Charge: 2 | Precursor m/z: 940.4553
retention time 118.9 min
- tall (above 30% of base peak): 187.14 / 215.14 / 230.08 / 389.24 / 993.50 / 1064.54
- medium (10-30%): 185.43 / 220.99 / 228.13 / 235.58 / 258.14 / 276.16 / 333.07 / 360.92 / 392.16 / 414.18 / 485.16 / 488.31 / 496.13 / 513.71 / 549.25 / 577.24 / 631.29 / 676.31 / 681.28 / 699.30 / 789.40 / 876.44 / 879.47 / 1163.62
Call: TINDDGTVAGGPMYVLEK
Estimated probability: 0.90
Theoretical neutral mass: 1878.9033 Da
Matched intensity: 64%
Bonds covered: 8 of 17
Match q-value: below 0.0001
Source protein: Sodium:alanine symporter family protein (CT0822, Q8KE68)
Species: Chlorobaculum tepidum
Order not shown by the fragments: T1-I2, N3-T7, P12-Y14, E17-K18
Peak annotations:
a2+	187.14
b2+	215.14
internal IN	228.13
internal ND	230.08
y2-H2O+	258.14
y2+	276.16
y3+	389.24
internal PMY	392.16
y4+	488.31
b7-H2O+	699.30
y7+	879.47
y9+	993.50
y10+	1064.54
y11+	1163.62

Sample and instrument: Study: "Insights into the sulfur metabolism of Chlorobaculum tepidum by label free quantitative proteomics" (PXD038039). In terms of species, the sample is from Chlorobaculum tepidum TLS. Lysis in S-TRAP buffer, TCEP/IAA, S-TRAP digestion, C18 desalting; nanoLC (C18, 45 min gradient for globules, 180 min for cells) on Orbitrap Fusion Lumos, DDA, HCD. The sample: material: whole cell lysate; time: 20 hours post incubation. Enzymatic digestion was performed using trypsin. Fragment ions were generated by HCD.